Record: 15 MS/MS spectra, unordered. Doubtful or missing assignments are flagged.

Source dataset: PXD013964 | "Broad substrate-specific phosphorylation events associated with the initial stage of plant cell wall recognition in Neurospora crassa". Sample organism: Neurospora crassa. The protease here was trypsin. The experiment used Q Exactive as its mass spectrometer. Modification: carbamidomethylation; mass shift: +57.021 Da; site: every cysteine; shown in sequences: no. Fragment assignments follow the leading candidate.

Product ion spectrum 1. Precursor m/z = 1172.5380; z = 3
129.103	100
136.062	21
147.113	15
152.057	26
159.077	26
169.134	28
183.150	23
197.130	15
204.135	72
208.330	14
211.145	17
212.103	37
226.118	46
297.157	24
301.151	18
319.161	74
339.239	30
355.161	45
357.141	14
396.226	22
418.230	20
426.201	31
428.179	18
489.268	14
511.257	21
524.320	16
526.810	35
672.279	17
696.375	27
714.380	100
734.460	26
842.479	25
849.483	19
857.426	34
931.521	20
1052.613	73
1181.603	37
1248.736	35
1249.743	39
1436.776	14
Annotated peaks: none made
ID: unknown

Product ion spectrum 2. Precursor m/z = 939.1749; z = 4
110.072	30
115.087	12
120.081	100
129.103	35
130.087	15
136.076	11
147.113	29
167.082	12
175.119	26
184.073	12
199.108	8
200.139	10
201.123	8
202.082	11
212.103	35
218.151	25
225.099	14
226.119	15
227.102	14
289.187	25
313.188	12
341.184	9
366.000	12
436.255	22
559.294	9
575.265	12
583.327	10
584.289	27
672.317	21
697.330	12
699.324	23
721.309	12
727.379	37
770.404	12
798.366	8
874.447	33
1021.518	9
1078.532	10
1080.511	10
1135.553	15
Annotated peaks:
* 110.072 = imm. H
* 120.081 = imm. F
* 175.119 = y1
* 184.073 = int(SGG-H2O)
* 202.082 = int(SGG)
* 225.099 = b2
* 341.184 = int(PSGV)
* 575.265 = y10-H2O^2+
* 584.289 = y5
* 672.317 = y12-H2O^2+
* 697.330 = b8
* 699.324 = y6
* 798.366 = b9
* 1080.511 = y9
ID: HSLSSGGATSNQNT(ph)SLPNPSGVFAPPSPFHN(deam)GTNHR at M+1, 55%

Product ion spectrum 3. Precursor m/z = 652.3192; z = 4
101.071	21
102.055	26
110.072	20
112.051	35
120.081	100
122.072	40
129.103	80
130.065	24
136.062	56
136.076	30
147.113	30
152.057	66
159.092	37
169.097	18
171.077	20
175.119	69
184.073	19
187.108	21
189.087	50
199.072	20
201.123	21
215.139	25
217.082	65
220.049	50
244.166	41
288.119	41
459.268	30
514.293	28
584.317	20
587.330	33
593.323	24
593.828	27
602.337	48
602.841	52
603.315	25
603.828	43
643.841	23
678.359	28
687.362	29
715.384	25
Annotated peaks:
* 120.081 = imm. F
* 175.119 = y1
* 514.293 = y10^2+
* 584.317 = y12-H2O^2+
* 593.323 = y12^2+
* 593.828 = y12^2+ isotope
* 643.841 = y13^2+
* 678.359 = y14-H2O^2+
* 687.362 = y14^2+
ID: KTS(ph)ISANTSNFSTASPATASRPATR at M+2, 15% or KTSIS(ph)ANTSNFSTASPATASRPATR at M+2, 15% or KTSISANTS(ph)NFSTASPATASRPATR at M+2, 10% or KTSISANT(ph)SNFSTASPATASRPATR at M+2, 10%

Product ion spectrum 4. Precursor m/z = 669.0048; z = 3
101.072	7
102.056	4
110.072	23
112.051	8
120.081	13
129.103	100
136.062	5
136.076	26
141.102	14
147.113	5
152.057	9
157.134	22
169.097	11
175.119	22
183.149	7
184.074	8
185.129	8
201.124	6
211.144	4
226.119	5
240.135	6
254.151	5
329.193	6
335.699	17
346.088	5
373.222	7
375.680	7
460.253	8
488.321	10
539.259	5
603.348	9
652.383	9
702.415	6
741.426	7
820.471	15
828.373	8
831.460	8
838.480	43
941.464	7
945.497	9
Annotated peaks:
* 157.134 = a2
* 175.119 = y1
* 185.129 = b2
* 254.151 = b3-H3PO4
* 335.699 = y6^2+
* 346.088 = int(DDD)
* 373.222 = y3
* 460.253 = y4
* 652.383 = y6-H2O
* 741.426 = y7
* 820.471 = y8-H2O
* 828.373 = b8-H3PO4
* 838.480 = y8
* 941.464 = b9-H3PO4
ID: AIS(ph)TKDDDIKPAPLSPTR, 80% or AIST(ph)KDDDIKPAPLSPTR, 20%

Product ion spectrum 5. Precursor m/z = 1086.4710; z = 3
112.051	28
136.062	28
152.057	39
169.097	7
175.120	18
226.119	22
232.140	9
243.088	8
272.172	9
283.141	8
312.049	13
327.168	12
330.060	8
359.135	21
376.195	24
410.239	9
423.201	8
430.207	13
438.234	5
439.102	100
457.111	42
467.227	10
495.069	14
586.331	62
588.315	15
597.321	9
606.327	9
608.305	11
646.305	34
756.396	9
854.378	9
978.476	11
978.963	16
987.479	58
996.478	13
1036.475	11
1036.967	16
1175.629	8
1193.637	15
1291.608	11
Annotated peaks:
* 175.120 = y1
* 232.140 = y2
* 283.141 = int(PAN)
* 327.168 = int(TPQ)
* 376.195 = y4
* 438.234 = int(PPSGV)
* 586.331 = y6
* 597.321 = y13-H3PO4^2+
* 646.305 = y13^2+
* 756.396 = y8-H3PO4
* 854.378 = y8
* 1193.637 = y13-H3PO4
* 1291.608 = y13
ID: S(ph)NTNGSSNGAAPANGTPQTSAPPSGVST(ph)PIGSGR at M+1, 10% or S(ph)NTNGSSNGAAPANGTPQTSAPPSGVS(ph)TPIGSGR at M+1, 10% or SNTNGS(ph)SNGAAPANGTPQTSAPPSGVST(ph)PIGSGR at M+1, 5%

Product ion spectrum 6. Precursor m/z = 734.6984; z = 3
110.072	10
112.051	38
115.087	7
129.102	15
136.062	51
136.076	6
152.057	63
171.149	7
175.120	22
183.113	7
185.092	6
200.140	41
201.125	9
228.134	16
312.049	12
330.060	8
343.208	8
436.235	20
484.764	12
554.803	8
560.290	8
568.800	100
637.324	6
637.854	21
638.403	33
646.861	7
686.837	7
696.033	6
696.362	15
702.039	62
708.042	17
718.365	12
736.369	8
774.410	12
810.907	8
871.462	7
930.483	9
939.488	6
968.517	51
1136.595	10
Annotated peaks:
* 175.120 = y1
* 183.113 = int(LS-H2O)
* 185.092 = int(PS)
* 200.140 = a2
* 201.125 = int(LS)
* 228.134 = b2
* 436.235 = y9^2+
* 484.764 = y10^2+
* 568.800 = b11-H3PO4^2+
* 702.039 = p-H3PO4^3+
* 774.410 = y8
* 871.462 = y9
* 968.517 = y10
* 1136.595 = b11-H3PO4
ID: NLSNAGSRPRT(ph)PPPSSSALGR, 80% or NLS(ph)NAGSRPRTPPPSSSALGR, 5%

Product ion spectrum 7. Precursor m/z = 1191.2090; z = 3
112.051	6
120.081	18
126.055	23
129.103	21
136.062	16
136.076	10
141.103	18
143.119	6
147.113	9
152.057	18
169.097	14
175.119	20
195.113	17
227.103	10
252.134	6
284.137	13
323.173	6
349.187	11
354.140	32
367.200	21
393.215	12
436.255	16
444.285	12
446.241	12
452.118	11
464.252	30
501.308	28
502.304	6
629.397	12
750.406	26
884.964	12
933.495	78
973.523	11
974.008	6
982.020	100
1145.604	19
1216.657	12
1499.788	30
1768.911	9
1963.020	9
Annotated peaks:
* 129.103 = y1-H2O
* 141.103 = int(AP-CO)
* 147.113 = y1
* 169.097 = int(AP)
* 195.113 = int(PP)
* 367.200 = int(PPTA)
* 393.215 = int(PPPT)
* 444.285 = y4
* 452.118 = b5-H3PO4
* 464.252 = int(PPPTA)
* 501.308 = y5
* 629.397 = y6
* 750.406 = y14^2+
* 884.964 = y17^2+
* 933.495 = y18^2+
* 973.523 = y19-NH3^2+
* 982.020 = y19^2+
* 1145.604 = y11
* 1216.657 = y12
* 1499.788 = y14
* 1768.911 = y17
* 1963.020 = y19
ID: SGS(ph)GT(ph)PDTTSDASVLAPPPTAPWAGTETQKGPSLK at M+2, 20% or S(ph)GSGT(ph)PDTTSDASVLAPPPTAPWAGTETQKGPSLK at M+2, 20% or SGSGT(ph)PDTTSDAS(ph)VLAPPPTAPWAGTETQKGPSLK at M+2, 5% or SGSGT(ph)PDTTS(ph)DASVLAPPPTAPWAGTETQKGPSLK at M+2, 5%

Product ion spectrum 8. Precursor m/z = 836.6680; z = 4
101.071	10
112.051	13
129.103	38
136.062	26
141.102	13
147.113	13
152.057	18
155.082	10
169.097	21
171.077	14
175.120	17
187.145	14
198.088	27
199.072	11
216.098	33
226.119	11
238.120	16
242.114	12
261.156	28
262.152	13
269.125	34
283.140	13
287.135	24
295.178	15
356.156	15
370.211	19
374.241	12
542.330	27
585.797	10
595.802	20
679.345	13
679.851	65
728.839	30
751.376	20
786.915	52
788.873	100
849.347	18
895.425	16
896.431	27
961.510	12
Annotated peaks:
* 101.071 = a1
* 129.103 = y1-H2O
* 147.113 = y1
* 198.088 = b2-H2O
* 199.072 = b2-NH3
* 216.098 = b2
* 226.119 = int(APG)
* 242.114 = int(PGS)
* 261.156 = y2
* 269.125 = b3-H2O
* 283.140 = int(PGQ)
* 287.135 = b3
* 370.211 = y7-H3PO4^2+
* 374.241 = y3
* 542.330 = y5
* 786.915 = b17-H2O^2+
* 896.431 = b27^3+
* 961.510 = y19-H3PO4^2+
ID: QSAPGSKPGQNTVAPIGTRPSTSNTAT(ph)NPALNK at M+1, 25% or QSAPGSKPGQNTVAPIGTRPSTS(ph)NTATNPALNK at M+1, 15% or QSAPGSKPGQNTVAPIGTRPS(ph)TSNTATNPALNK at M+1, 15% or QSAPGSKPGQNTVAPIGTRPSTSNT(ph)ATNPALNK at M+1, 15%

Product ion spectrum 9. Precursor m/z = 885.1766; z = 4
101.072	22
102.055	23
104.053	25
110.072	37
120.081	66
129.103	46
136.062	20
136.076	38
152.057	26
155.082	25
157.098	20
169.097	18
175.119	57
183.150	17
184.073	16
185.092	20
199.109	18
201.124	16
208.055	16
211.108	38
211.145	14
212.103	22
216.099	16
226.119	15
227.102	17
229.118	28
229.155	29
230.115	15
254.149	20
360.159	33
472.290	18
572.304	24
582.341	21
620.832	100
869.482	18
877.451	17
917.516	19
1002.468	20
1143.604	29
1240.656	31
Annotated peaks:
* 101.072 = a2
* 102.055 = imm. E
* 136.076 = imm. Y
* 175.119 = y1
* 230.115 = a3
* 254.149 = int(VGP)
* 572.304 = y11^2+
* 620.832 = y12^2+
* 917.516 = y9
* 1002.468 = b10-H3PO4
* 1143.604 = y11
* 1240.656 = y12
ID: GAEAGRIS(ph)YDVGPNSPTTATALSPPEGTTEAAIVR at M+1, 40% or GAEAGRISY(ph)DVGPNSPTTATALSPPEGTTEAAIVR at M+1, 10% or GAEAGRISYDVGPNS(ph)PTTATALSPPEGTTEAAIVR at M+1, 5%

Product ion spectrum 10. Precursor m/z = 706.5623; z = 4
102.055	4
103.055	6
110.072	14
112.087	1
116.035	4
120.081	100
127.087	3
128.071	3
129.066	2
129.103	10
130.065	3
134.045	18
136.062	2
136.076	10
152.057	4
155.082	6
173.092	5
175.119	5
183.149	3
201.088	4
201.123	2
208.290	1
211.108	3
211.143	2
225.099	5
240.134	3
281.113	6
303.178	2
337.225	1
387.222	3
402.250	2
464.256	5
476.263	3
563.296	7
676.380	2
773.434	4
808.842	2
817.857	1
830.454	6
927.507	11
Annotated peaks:
* 110.072 = imm. H
* 112.087 = imm. R-NH3
* 120.081 = imm. F
* 127.087 = int(PG-CO)
* 136.076 = imm. Y
* 155.082 = int(PG)
* 175.119 = y1
* 183.149 = int(PL-CO)
* 201.123 = int(LS)
* 211.143 = int(PL)
* 225.099 = b2
* 387.222 = y7^2+
* 464.256 = y9^2+
* 476.263 = y4
* 563.296 = y5
* 676.380 = y6
* 773.434 = y7
* 817.857 = b17-H3PO4^2+
* 830.454 = y8
* 927.507 = y9
ID: HSGDSGRPSTSHS(ph)TNSGYPGPLSGPFR at M+1, 15% or HSGDSGRPSTSHSTNS(ph)GYPGPLSGPFR at M+1, 15% or HSGDSGRPSTS(ph)HSTNSGYPGPLSGPFR at M+1, 15% or HSGDSGRPSTSHST(ph)NSGYPGPLSGPFR at M+1, 10%

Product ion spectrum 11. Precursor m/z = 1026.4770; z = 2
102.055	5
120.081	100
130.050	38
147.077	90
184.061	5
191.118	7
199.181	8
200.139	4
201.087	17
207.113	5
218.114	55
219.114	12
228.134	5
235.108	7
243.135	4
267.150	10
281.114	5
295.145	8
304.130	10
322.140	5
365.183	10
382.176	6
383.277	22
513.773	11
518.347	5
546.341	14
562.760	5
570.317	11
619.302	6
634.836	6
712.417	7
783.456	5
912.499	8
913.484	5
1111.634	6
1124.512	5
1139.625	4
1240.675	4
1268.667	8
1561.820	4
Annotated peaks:
* 102.055 = imm. E
* 120.081 = imm. F
* 130.050 = y1-NH3
* 147.077 = y1
* 191.118 = int(FA-CO)
* 199.181 = a2
* 200.139 = int(NL-CO)
* 201.087 = y2-NH3
* 207.113 = int(SF-CO)
* 218.114 = y2
* 219.114 = int(FA)
* 228.134 = int(NL)
* 235.108 = int(SF)
* 243.135 = int(LE)
* 267.150 = int(FF-CO)
* 295.145 = int(FF)
* 304.130 = int(SSF-H2O)
* 322.140 = int(SSF)
* 365.183 = y3
* 382.176 = int(SFF)
* 383.277 = b3
* 513.773 = b9-H3PO4^2+
* 518.347 = a4
* 546.341 = b4
* 562.760 = b9^2+
* 570.317 = b10-H3PO4^2+
* 619.302 = b10^2+
* 634.836 = b11-H3PO4^2+
* 712.417 = b6-H3PO4
* 783.456 = b7-H3PO4
* 912.499 = b8-H3PO4
* 1124.512 = b9
* 1139.625 = b10-H3PO4
* 1268.667 = b11-H3PO4
ID: LIRYPS(ph)AENLESSFFAQ, 99%
Elemental formula: C90H135N22O31P
Backbone bonds with an ion: 7 of 16
Specificity: one end was not made by the enzyme

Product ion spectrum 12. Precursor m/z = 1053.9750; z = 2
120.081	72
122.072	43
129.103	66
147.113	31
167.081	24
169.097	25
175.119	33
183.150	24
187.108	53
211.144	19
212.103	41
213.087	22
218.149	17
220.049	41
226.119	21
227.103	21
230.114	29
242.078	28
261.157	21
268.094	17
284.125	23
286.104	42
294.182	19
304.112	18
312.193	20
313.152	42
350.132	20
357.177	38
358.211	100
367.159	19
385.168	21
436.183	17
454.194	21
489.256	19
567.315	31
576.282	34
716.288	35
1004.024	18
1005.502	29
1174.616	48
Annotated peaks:
* 120.081 = imm. F
* 129.103 = y1-H2O
* 147.113 = y1
* 261.157 = y2
* 286.104 = b3-H2O
* 294.182 = int(PLT-H2O)
* 304.112 = b3
* 312.193 = int(PLT)
* 358.211 = y3
* 385.168 = b4-H2O
* 489.256 = y4
* 576.282 = y5
* 1174.616 = y11
ID: TSDVS(ph)FDVPLTSSISMPNK at M+2, 70% or TS(ph)DVSFDVPLTSSISMPNK at M+2, 10% or T(ph)SDVSFDVPLTSSISMPNK at M+2, 5%

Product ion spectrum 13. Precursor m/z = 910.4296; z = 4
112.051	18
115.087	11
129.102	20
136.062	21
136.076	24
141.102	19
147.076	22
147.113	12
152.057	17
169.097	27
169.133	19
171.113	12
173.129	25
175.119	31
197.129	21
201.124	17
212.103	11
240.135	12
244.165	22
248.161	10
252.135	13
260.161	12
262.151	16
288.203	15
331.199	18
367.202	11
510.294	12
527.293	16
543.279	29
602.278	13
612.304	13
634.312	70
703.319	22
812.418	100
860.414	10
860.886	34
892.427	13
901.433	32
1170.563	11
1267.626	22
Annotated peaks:
* 129.102 = y1-H2O
* 147.113 = y1
* 173.129 = a2
* 201.124 = b2
* 240.135 = b3-H2O
* 248.161 = y2
* 602.278 = b7
* 634.312 = y12^2+
* 703.319 = y6
* 901.433 = y8
* 1170.563 = y11
* 1267.626 = y12
ID: SLGDASAPATS(ph)PTPDSGSPVIAAAPAPPTAPTPNDETK at M+2, 25% or SLGDASAPATSPTPDSGS(ph)PVIAAAPAPPTAPTPNDETK at M+2, 15% or SLGDASAPATSPT(ph)PDSGSPVIAAAPAPPTAPTPNDETK at M+2, 10%

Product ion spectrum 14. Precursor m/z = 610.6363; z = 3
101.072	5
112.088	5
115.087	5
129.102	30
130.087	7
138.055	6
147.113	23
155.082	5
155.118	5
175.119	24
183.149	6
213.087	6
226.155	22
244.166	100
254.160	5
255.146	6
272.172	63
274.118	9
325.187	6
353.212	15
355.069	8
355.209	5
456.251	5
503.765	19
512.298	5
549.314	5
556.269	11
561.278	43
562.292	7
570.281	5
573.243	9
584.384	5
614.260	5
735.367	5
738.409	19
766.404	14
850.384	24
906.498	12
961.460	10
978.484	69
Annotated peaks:
* 101.072 = imm. Q
* 129.102 = y1-H2O
* 130.087 = y1-NH3
* 147.113 = y1
* 155.082 = b2-H2O
* 244.166 = y4^2+
* 325.187 = int(PVQ)
* 584.384 = y5
* 614.260 = b6-H3PO4
ID: TAS(ph)PM(ox)QPPPLEPVQLK at M+1, 35% or T(ph)ASPM(ox)QPPPLEPVQLK at M+1, 20% or T(ph)LKVENPDKYGFNPK, 10%

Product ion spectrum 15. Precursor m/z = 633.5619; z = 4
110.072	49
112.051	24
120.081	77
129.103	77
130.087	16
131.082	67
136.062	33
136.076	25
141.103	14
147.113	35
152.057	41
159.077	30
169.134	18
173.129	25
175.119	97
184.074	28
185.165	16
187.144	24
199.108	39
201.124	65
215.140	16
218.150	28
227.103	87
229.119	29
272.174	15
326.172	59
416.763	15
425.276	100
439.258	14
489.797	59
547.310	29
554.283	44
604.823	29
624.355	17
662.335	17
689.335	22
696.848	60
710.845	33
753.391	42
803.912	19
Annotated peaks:
* 131.082 = a2
* 159.077 = b2
* 175.119 = y1
* 326.172 = int(PEV)
* 416.763 = y7-NH3^2+
* 425.276 = y7^2+
* 439.258 = int(PEVI)
* 489.797 = y8^2+
* 547.310 = y9^2+
* 554.283 = int(PEVID)
* 604.823 = y10^2+
* 662.335 = y11^2+
* 696.848 = y12-H3PO4^2+
* 753.391 = y13-H3PO4^2+
* 803.912 = y14-H3PO4^2+
ID: SAPEVIDLTLS(ph)DDDEPPRPVKR at M+2, 90%
Elemental formula: C105H174N29O41P
Backbone bonds with an ion: 7 of 21